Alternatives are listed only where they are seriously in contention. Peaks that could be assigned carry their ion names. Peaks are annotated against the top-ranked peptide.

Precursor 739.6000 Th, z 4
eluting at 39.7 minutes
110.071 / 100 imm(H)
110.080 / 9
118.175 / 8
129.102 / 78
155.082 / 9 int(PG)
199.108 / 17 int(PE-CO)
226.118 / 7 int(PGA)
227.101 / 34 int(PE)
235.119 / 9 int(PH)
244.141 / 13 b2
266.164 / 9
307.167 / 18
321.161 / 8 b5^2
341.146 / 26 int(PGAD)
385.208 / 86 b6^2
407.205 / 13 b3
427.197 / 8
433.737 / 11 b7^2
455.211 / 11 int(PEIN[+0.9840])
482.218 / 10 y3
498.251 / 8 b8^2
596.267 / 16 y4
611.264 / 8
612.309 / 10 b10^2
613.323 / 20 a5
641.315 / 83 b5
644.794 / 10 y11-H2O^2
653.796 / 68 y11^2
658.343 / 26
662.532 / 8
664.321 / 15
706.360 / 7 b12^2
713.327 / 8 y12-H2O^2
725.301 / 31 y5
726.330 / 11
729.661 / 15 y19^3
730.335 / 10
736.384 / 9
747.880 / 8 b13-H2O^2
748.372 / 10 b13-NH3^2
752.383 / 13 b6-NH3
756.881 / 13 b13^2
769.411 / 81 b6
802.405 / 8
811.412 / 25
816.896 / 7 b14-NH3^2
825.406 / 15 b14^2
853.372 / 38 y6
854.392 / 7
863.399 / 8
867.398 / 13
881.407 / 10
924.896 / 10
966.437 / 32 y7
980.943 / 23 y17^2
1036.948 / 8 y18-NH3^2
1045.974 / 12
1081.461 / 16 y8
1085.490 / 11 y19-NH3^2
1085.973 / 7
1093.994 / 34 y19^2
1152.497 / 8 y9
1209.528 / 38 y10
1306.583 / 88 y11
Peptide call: SRYPHKPEIN[+0.9840]STTHPGADLQENFC[+57.0215]R
ID confidence: firm
Modifications: deamidation on N10 and carbamidomethylation on C24; Calculated monoisotopic mass: 2954.3730 Da; Precursor mass error: -0.7 ppm; From protein: Prothrombin (F2, P00734); Measured neutral mass: 2954.371 Da; Residues whose order the peaks leave open: S1-R2, P4-H5, I9-N10, S11-T12, F23-R25

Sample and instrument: The analysed material came from Homo sapiens. Digestion protease: trypsin. Peptide fragmentation: HCD.